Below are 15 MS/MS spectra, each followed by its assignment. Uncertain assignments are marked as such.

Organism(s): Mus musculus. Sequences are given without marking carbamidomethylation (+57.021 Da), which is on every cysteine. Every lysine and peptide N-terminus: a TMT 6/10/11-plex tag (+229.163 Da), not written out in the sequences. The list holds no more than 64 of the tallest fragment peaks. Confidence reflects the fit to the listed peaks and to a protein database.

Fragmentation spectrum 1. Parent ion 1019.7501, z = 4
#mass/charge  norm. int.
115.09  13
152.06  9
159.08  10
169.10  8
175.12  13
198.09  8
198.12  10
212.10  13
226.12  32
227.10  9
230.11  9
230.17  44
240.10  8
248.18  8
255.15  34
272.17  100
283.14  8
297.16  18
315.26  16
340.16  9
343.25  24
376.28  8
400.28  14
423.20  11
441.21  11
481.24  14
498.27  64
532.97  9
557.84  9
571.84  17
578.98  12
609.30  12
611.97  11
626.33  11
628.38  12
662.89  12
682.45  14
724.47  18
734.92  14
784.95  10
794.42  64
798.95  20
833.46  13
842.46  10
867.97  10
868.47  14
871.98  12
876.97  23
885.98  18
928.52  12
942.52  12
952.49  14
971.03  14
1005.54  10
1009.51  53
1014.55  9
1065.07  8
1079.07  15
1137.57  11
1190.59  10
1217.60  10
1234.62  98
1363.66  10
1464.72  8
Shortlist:
* LGPARPPSHLS(ph)GSQSSLGSEAGTGATEPQGGTPAQPEPR (medium, 75%)
* LGPARPPSHLSGS(ph)QSSLGSEAGTGATEPQGGTPAQPEPR (very low, 25%)
The site of the modification is ambiguous.
Source protein: Rab effector Noc2 (Rph3al, Q768S4)
Assignments under the best match: 175.12: y1+, 272.17: y2+, 498.27: y4+, 626.33: y5+, 794.42: y7+, 952.49: y9+, 1009.51: y10+, 1137.57: y11+, 1234.62: y12+, 1363.66: y13+, 1464.72: y14+, 343.25: b1+, 400.28: b2+, 724.47: b5+, 571.84: b9++, 628.38: b10++, 255.15: y2-NH3+, 481.24: y4-NH3+, 609.30: y5-NH3+, 1217.60: y12-NH3+, 662.89: b11-H3PO4++, 734.92: b13-H3PO4++, 798.95: b14-H3PO4++, 842.46: b15-H3PO4++, 885.98: b16-H3PO4++, 942.52: b17-H3PO4++, 971.03: b18-H3PO4++, 1014.55: b19-H3PO4++, 1079.07: b20-H3PO4++, 315.26: a1+, 159.08: internal-GT, 169.10: internal-PA, 198.12: internal-PQ-CO, 212.10: internal-AGT-H2O, 226.12: internal-PQ, 227.10: internal-EP, 230.11: internal-AGT, 283.14: internal-PQG, 297.16: internal-PAQ, 340.16: internal-PQGG, 441.21: internal-PQGGT, 230.17: whole tag

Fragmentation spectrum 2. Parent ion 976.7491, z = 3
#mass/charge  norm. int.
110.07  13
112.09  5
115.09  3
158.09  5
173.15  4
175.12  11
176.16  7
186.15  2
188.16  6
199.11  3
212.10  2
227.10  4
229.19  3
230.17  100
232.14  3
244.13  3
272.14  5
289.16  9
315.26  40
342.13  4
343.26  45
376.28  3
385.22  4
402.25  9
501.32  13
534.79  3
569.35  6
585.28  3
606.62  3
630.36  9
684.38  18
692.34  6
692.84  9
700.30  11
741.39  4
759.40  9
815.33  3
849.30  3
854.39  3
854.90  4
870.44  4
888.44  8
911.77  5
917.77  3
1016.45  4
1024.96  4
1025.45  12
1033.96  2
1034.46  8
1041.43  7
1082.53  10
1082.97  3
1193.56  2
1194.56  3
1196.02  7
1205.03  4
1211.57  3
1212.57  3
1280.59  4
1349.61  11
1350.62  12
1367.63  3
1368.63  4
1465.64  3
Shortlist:
* LPEN(deam)GGNRAEDS(ph)S(ph)EGHEEEVLGGR (fairly high, 90%)
Intensity explained: 71%; Source protein: Receptor-type tyrosine-protein phosphatase-like N (Ptprn, Q60673); Stretches of unproven order: P2-E3, G6-R8, A9-D11, G15-H16
Assignments: 175.12: y1+, 232.14: y2+, 289.16: y3+, 402.25: y4+, 501.32: y5+, 630.36: y6+, 759.40: y7+, 888.44: y8+, 1082.53: y10+, 1211.57: y11+, 343.26: b1+, 569.35: b3+, 684.38: b4+, 741.39: b5+, 534.79: b8++, 692.34: b11++, 158.09: y1-NH3+, 272.14: y3-NH3+, 385.22: y4-NH3+, 870.44: y8-H2O+, 1193.56: y11-H2O+, 1280.59: y12-H3PO4+, 315.26: a1+, 199.11: internal-PE-CO, 227.10: internal-PE, 342.13: internal-PEN(deam), 110.07: imm. H, 112.09: imm. R-NH3, 230.17: whole tag, 692.84: b11++ isotope, 1194.56: y11-H2O+ isotope, 1212.57: y11+ isotope

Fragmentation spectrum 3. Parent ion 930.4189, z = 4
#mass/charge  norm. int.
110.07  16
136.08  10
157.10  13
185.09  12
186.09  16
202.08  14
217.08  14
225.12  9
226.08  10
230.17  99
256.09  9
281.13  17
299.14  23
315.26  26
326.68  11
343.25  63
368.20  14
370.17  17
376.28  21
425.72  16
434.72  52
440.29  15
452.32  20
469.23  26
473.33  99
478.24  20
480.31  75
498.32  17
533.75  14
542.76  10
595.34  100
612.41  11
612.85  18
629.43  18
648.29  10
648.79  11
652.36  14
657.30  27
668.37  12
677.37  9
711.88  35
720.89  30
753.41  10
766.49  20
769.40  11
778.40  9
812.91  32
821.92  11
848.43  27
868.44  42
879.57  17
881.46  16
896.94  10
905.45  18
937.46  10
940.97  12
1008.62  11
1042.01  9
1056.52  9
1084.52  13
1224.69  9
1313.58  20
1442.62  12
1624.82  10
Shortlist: no reliable match

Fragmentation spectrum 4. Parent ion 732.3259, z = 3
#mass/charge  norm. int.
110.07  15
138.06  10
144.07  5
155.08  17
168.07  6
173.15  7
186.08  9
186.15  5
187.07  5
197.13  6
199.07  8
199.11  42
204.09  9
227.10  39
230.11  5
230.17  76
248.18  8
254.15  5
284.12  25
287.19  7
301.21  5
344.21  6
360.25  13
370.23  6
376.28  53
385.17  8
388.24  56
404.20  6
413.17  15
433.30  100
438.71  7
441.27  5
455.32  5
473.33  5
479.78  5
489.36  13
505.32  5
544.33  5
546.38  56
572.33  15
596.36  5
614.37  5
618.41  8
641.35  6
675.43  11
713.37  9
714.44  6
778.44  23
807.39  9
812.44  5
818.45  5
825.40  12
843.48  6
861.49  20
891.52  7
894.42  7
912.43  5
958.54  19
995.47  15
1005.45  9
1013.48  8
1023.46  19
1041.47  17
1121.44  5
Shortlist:
* GTPSS(ph)S(ph)DSEPEGELGK (low, 40%)
* GTPSS(ph)SDS(ph)EPEGELGK (very low, 35%)
* GTPSSS(ph)DS(ph)EPEGELGK (very low, 20%)
The site of the modification is ambiguous.
Source protein: Hepatoma-derived growth factor-related protein 2 (Hdgfl2, Q3UMU9)
Assignments under the best match: 376.28: y1+, 433.30: y2+, 546.38: y3+, 675.43: y4+, 861.49: y6+, 958.54: y7+, 479.78: y7++, 287.19: b1+, 388.24: b2+, 572.33: b4+, 714.44: y5-H2O+, 843.48: y6-H2O+, 370.23: b2-H2O+, 641.35: b5-H3PO4+, 360.25: a2+, 544.33: a4+, 187.07: internal-EG, 199.11: internal-TP, 227.10: internal-EP, 284.12: internal-PEG, 413.17: internal-EPEG, 230.17: whole tag

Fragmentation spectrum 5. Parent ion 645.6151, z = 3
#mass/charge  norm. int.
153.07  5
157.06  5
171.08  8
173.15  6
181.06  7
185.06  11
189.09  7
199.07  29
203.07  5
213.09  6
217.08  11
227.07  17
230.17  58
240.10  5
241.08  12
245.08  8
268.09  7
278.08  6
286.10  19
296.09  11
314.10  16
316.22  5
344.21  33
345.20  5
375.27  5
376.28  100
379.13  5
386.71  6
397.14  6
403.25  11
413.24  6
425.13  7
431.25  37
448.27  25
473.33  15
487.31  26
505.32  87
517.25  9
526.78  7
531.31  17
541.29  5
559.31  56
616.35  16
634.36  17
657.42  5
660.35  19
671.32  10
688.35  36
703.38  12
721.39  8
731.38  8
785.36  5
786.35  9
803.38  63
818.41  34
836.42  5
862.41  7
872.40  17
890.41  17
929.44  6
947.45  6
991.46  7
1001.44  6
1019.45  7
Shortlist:
* NSQEDSEDS(ph)EEK (fairly high, 85%)
* NSQEDS(ph)EDSEEK (very low, 10%)
The site of the modification is ambiguous.
Intensity explained: 77%; Source protein: Nuclear ubiquitous casein and cyclin-dependent kinase substrate 1 (Nucks1, Q80XU3); Stretches of unproven order: D8-S9
Assignments under the best match: 376.28: y1+, 505.32: y2+, 634.36: y3+, 344.21: b1+, 431.25: b2+, 559.31: b3+, 688.35: b4+, 803.38: b5+, 890.41: b6+, 1019.45: b7+, 487.31: y2-H2O+, 616.35: y3-H2O+, 703.38: y4-H3PO4+, 818.41: y5-H3PO4+, 947.45: y6-H3PO4+, 413.24: b2-H2O+, 541.29: b3-H2O+, 671.32: b4-NH3+, 785.36: b5-H2O+, 786.35: b5-NH3+, 872.40: b6-H2O+, 1001.44: b7-H2O+, 316.22: a1+, 403.25: a2+, 531.31: a3+, 660.35: a4+, 862.41: a6+, 991.46: a7+, 185.06: internal-DS-H2O, 189.09: internal-SE-CO, 199.07: internal-SE-H2O, 203.07: internal-DS, 217.08: internal-SE, 227.07: internal-ED-H2O, 245.08: internal-ED, 230.17: whole tag

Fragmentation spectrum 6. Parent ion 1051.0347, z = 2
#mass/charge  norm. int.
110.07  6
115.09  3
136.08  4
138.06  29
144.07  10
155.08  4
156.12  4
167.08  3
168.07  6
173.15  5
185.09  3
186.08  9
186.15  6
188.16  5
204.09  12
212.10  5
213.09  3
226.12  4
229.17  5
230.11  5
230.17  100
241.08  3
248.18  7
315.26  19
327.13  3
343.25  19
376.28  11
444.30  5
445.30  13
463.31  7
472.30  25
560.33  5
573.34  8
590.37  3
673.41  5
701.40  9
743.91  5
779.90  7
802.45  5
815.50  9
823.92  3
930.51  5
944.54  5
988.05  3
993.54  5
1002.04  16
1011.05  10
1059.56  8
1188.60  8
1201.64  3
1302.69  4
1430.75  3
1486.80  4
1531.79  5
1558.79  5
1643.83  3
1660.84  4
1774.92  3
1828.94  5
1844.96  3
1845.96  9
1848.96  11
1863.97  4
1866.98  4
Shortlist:
* IETQTQEEVRDS(ph)K (high, 99%)
Intensity explained: 57%; Source protein: Secretogranin-2 (Scg2, Q03517); Stretches of unproven order: V9-D11
Assignments: 376.28: y1+, 343.25: b1+, 472.30: b2+, 573.34: b3+, 701.40: b4+, 802.45: b5+, 930.51: b6+, 1059.56: b7+, 1188.60: b8+, 1558.79: b11+, 779.90: b11++, 445.30: y2-H3PO4+, 560.33: y3-H3PO4+, 815.50: y5-H3PO4+, 944.54: y6-H3PO4+, 1201.64: y8-H3PO4+, 1302.69: y9-H3PO4+, 1430.75: y10-H3PO4+, 1531.79: y11-H3PO4+, 1660.84: y12-H3PO4+, 315.26: a1+, 444.30: a2+, 673.41: a4+, 1002.04: parent-H3PO4++, 230.17: whole tag

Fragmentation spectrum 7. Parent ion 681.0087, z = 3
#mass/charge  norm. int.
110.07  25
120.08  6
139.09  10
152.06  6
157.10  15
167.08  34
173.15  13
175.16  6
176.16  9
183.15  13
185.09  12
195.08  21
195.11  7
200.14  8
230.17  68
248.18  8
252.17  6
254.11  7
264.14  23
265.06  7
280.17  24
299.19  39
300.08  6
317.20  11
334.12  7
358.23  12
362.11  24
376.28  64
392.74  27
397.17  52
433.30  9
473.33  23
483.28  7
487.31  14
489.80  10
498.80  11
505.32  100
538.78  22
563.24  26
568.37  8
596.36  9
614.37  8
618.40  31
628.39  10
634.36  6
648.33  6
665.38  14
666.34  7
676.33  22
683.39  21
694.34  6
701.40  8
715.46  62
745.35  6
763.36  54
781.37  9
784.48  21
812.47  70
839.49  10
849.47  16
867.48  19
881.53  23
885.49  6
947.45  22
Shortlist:
* S(ph)PSLSPSPPS(ph)PIEK (high, 98%)
Intensity explained: 64%; Source protein: Microtubule-associated protein 1B (Map1b, P14873); Stretches of unproven order: P2-L4, P6-S7, P8-S10
Assignments: 376.28: y1+, 505.32: y2+, 618.40: y3+, 715.46: y4+, 358.23: y4++, 538.78: y7++, 397.17: b1+, 694.34: b4+, 781.37: b5+, 487.31: y2-H2O+, 784.48: y5-H3PO4+, 392.74: y5-H3PO4++, 881.53: y6-H3PO4+, 489.80: y7-H3PO4++, 483.28: b3-H3PO4+, 563.24: b3-H2O+, 596.36: b4-H3PO4+, 676.33: b4-H2O+, 683.39: b5-H3PO4+, 763.36: b5-H2O+, 867.48: b7-H3PO4+, 947.45: b7-H2O+, 666.34: a4+, 157.10: internal-PS-CO, 167.08: internal-PS-H2O, 185.09: internal-PS, 195.11: internal-PP, 265.06: internal-PS(ph), 362.11: internal-PPS(ph), 230.17: whole tag

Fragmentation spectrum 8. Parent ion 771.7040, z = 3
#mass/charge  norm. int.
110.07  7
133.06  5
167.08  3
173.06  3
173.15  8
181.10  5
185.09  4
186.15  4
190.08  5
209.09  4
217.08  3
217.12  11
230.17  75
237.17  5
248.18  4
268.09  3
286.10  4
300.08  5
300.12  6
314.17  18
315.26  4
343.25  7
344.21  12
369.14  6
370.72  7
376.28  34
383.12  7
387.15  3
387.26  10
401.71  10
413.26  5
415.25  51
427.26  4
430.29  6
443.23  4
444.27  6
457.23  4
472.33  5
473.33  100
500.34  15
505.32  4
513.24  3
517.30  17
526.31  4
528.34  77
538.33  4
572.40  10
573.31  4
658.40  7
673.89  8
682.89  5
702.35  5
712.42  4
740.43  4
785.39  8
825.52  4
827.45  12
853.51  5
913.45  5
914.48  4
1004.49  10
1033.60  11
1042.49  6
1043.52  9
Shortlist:
* NAIPSDSEADS(ph)DTEVPK (low, 60%)
* NAIPSDSEADSDT(ph)EVPK (low, 40%)
The site of the modification is ambiguous.
Source protein: RNA polymerase-associated protein LEO1 (Leo1, Q5XJE5)
Assignments under the best match: 376.28: y1+, 473.33: y2+, 237.17: y2++, 572.40: y3+, 344.21: b1+, 415.25: b2+, 528.34: b3+, 712.42: b5+, 827.45: b6+, 914.48: b7+, 1043.52: b8+, 387.26: a2+, 500.34: a3+, 167.08: internal-PS-H2O, 185.09: internal-PS, 217.08: internal-SE, 300.12: internal-PSD, 387.15: internal-PSDS, 230.17: whole tag

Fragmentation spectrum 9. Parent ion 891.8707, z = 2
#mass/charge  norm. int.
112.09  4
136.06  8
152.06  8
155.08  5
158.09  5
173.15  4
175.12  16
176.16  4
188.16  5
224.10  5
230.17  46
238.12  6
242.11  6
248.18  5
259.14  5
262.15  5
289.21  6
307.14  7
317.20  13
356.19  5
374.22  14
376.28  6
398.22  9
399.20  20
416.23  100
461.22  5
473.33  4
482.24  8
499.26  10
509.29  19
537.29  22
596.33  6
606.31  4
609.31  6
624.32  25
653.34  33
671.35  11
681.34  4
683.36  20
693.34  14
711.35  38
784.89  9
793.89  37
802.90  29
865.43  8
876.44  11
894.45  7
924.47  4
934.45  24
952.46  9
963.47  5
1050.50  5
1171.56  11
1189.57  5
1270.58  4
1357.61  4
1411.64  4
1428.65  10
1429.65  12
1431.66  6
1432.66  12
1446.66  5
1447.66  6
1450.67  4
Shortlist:
* SGYSSPGS(ph)PGT(ph)PGSR (high, 98%)
Intensity explained: 62%; Source protein: Microtubule-associated protein tau (Mapt, P10637); Stretches of unproven order: P6-G7, S8-T11, P12-G13
Assignments: 175.12: y1+, 262.15: y2+, 416.23: y4+, 317.20: b1+, 374.22: b2+, 537.29: b3+, 624.32: b4+, 711.35: b5+, 865.43: b7+, 158.09: y1-NH3+, 398.22: y4-H2O+, 399.20: y4-NH3+, 499.26: y5-H3PO4+, 653.34: y7-H3PO4+, 606.31: b4-H2O+, 693.34: b5-H2O+, 934.45: b8-H3PO4+, 289.21: a1+, 509.29: a3+, 596.33: a4+, 683.36: a5+, 155.08: internal-PG, 224.10: internal-SPG-H2O, 242.11: internal-SPG, 112.09: imm. R-NH3, 230.17: whole tag

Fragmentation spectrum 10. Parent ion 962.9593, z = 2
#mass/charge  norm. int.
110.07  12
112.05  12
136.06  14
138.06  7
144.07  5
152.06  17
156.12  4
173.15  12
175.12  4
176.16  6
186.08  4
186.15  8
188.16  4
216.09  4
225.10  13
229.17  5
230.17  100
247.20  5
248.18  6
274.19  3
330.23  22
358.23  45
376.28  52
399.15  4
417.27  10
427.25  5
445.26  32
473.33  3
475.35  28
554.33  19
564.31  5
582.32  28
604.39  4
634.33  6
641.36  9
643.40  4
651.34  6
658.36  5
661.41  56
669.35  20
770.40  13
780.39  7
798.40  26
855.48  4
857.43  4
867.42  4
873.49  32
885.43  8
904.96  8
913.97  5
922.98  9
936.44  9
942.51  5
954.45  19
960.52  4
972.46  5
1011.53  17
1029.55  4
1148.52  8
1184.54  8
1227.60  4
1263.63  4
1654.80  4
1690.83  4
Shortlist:
* QSHSESS(ph)PDGEVK (fairly high, 95%)
Intensity explained: 73%; Source protein: Serine/arginine repetitive matrix protein 2 (Srrm2, Q8BTI8); Stretches of unproven order: P8-D9
Assignments: 376.28: y1+, 475.35: y2+, 604.39: y3+, 661.41: y4+, 873.49: y6+, 358.23: b1+, 445.26: b2+, 582.32: b3+, 669.35: b4+, 798.40: b5+, 885.43: b6+, 643.40: y4-H2O+, 855.48: y6-H2O+, 942.51: y7-H3PO4+, 1029.55: y8-H3PO4+, 427.25: b2-H2O+, 564.31: b3-H2O+, 651.34: b4-H2O+, 780.39: b5-H2O+, 867.42: b6-H2O+, 330.23: a1+, 417.27: a2+, 554.33: a3+, 641.36: a4+, 770.40: a5+, 857.43: a6+, 913.97: parent-H3PO4++, 954.45: parent-NH3++, 225.10: internal-SH, 399.15: internal-PDGE, 110.07: imm. H, 230.17: whole tag

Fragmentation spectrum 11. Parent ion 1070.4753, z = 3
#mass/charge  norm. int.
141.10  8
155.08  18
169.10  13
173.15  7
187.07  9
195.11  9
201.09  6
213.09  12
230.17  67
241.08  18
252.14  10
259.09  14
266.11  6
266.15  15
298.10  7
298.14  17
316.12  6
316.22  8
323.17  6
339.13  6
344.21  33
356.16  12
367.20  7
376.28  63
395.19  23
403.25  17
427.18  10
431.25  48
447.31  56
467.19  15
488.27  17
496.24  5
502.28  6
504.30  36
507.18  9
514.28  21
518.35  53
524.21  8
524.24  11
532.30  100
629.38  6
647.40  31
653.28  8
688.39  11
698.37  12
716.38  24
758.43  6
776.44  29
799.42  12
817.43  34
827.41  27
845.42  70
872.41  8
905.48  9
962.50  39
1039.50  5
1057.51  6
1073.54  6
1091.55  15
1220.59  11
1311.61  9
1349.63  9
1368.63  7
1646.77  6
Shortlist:
* NSTPSEPDS(ph)GQGPPAEEEEGEEEAAK (high, 99%)
Intensity explained: 91%; Source protein: Hepatoma-derived growth factor (Hdgf, P51859); Stretches of unproven order: P4-S5, P7-D8, S9-G12, P14-E16
Assignments: 376.28: y1+, 447.31: y2+, 518.35: y3+, 647.40: y4+, 776.44: y5+, 905.48: y6+, 962.50: y7+, 1091.55: y8+, 1220.59: y9+, 1349.63: y10+, 1646.77: y13+, 872.41: y14++, 344.21: b1+, 431.25: b2+, 532.30: b3+, 716.38: b5+, 845.42: b6+, 1057.51: b8+, 629.38: y4-H2O+, 758.43: y5-H2O+, 1073.54: y8-H2O+, 514.28: b3-H2O+, 698.37: b5-H2O+, 827.41: b6-H2O+, 1039.50: b8-H2O+, 1311.61: b11-H3PO4+, 1368.63: b12-H3PO4+, 316.22: a1+, 403.25: a2+, 504.30: a3+, 688.39: a5+, 817.43: a6+, 141.10: internal-PA-CO, 155.08: internal-GP, 169.10: internal-PA, 187.07: internal-EG, 195.11: internal-PP, 201.09: internal-AE, 213.09: internal-PD, 241.08: internal-EE-H2O, 252.14: internal-GPP, 259.09: internal-EE, 266.15: internal-PPA, 298.10: internal-EEG-H2O, 298.14: internal-PAE, 316.12: internal-EEG, 323.17: internal-GPPA, 395.19: internal-PPAE, 427.18: internal-PAEE, 524.24: internal-PPAEE, 653.28: internal-PPAEEE, 230.17: whole tag

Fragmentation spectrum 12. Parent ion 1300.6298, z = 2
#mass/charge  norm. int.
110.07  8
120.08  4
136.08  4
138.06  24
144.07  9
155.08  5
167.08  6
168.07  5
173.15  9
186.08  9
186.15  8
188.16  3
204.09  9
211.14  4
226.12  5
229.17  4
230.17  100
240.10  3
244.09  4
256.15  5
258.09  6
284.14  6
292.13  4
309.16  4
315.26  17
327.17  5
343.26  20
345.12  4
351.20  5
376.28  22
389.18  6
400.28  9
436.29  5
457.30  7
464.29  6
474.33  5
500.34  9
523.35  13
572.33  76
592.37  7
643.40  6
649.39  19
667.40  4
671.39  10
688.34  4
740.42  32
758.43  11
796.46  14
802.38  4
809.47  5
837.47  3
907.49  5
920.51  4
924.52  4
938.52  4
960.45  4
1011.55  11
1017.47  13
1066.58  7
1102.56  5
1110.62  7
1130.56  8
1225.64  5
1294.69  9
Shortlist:
* LGGDVS(ph)PTQIDVSQFGS(ph)FK (low, 50%)
* LGGDVSPT(ph)QIDVSQFGS(ph)FK (low, 50%)
The site of the modification is ambiguous.
Source protein: Microtubule-associated protein 1B (Map1b, P14873)
Assignments under the best match: 376.28: y1+, 523.35: y2+, 343.26: b1+, 400.28: b2+, 457.30: b3+, 572.33: b4+, 671.39: b5+, 592.37: y3-H3PO4+, 649.39: y4-H3PO4+, 796.46: y5-H3PO4+, 924.52: y6-H3PO4+, 1011.55: y7-H3PO4+, 1110.62: y8-H3PO4+, 1225.64: y9-H3PO4+, 740.42: b6-H3PO4+, 837.47: b7-H3PO4+, 938.52: b8-H3PO4+, 1066.58: b9-H3PO4+, 1294.69: b11-H3PO4+, 315.26: a1+, 643.40: a5+, 309.16: internal-PTQ-H2O, 327.17: internal-PTQ, 120.08: imm. F, 230.17: whole tag

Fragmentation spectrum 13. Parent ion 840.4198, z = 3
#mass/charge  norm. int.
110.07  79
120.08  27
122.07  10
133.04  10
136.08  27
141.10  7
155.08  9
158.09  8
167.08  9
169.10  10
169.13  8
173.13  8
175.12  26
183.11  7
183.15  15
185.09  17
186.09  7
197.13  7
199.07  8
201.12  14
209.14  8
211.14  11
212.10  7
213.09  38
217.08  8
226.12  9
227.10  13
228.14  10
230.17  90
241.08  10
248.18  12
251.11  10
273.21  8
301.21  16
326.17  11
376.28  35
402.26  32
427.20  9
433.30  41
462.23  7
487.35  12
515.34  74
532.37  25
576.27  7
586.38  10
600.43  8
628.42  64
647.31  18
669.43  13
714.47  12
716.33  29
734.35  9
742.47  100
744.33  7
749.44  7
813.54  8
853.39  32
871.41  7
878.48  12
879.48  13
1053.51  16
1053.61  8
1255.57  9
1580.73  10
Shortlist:
* ATLLNVPDLSDSIHS(ph)ANASER (medium, 70%)
* ATLLNVPDLSDS(ph)IHSANASER (very low, 30%)
The site of the modification is ambiguous.
Source protein: Tight junction protein 1 (Tjp1, P39447)
Assignments under the best match: 175.12: y1+, 462.23: y4+, 576.27: y5+, 647.31: y6+, 301.21: b1+, 402.26: b2+, 515.34: b3+, 628.42: b4+, 742.47: b5+, 1053.61: b8+, 158.09: y1-NH3+, 716.33: y7-H3PO4+, 853.39: y8-H3PO4+, 427.20: y8-H3PO4++, 1053.51: y10-H3PO4+, 1255.57: y12-H3PO4+, 1580.73: y15-H3PO4+, 273.21: a1+, 487.35: a3+, 600.43: a4+, 714.47: a5+, 169.13: internal-VP-CO, 173.13: internal-LS-CO, 183.11: internal-LS-H2O, 185.09: internal-PD-CO, 186.09: internal-AN, 197.13: internal-VP, 199.07: internal-SE-H2O, 201.12: internal-LS, 213.09: internal-PD, 217.08: internal-SE, 228.14: internal-LN, 326.17: internal-PDL, 110.07: imm. H, 230.17: whole tag

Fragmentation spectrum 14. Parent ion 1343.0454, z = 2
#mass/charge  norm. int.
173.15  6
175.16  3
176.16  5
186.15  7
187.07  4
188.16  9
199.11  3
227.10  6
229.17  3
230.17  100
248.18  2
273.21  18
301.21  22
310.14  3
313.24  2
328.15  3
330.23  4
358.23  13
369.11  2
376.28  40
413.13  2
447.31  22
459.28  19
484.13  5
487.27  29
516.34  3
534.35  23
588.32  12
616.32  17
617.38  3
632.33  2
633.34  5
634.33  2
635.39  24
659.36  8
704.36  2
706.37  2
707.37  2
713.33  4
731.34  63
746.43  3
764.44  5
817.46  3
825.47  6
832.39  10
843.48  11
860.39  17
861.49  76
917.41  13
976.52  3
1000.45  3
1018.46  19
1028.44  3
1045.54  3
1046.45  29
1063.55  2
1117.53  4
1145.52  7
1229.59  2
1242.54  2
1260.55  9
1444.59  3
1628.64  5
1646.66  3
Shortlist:
* AGEEDEGEVDS(ph)DS(ph)DPETSAK (high, 99%)
Intensity explained: 87%; Stretches of unproven order: S11-S13
Assignments: 376.28: y1+, 447.31: y2+, 534.35: y3+, 635.39: y4+, 764.44: y5+, 861.49: y6+, 976.52: y7+, 301.21: b1+, 358.23: b2+, 487.27: b3+, 616.32: b4+, 731.34: b5+, 860.39: b6+, 917.41: b7+, 1046.45: b8+, 1145.52: b9+, 1260.55: b10+, 516.34: y3-H2O+, 617.38: y4-H2O+, 746.43: y5-H2O+, 843.48: y6-H2O+, 1045.54: y8-H3PO4+, 713.33: b5-H2O+, 1028.44: b8-H2O+, 1242.54: b10-H2O+, 1444.59: b12-H3PO4+, 273.21: a1+, 330.23: a2+, 459.28: a3+, 588.32: a4+, 832.39: a6+, 1018.46: a8+, 1117.53: a9+, 187.07: internal-GE, 199.11: internal-PE-CO, 227.10: internal-PE, 310.14: internal-PET-H2O, 328.15: internal-PET, 230.17: whole tag

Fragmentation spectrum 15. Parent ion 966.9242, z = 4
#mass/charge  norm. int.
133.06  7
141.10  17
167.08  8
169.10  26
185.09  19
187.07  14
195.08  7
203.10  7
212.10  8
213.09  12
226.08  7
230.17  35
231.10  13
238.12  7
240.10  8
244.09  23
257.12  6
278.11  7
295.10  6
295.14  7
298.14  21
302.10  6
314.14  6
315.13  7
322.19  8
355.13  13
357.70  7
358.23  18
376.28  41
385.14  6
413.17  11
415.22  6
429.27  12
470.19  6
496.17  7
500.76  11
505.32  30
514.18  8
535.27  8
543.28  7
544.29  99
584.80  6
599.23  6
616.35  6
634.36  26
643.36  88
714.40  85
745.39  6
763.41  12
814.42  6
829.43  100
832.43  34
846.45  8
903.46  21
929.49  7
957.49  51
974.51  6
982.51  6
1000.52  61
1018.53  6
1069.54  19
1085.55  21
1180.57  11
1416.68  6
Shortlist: not identified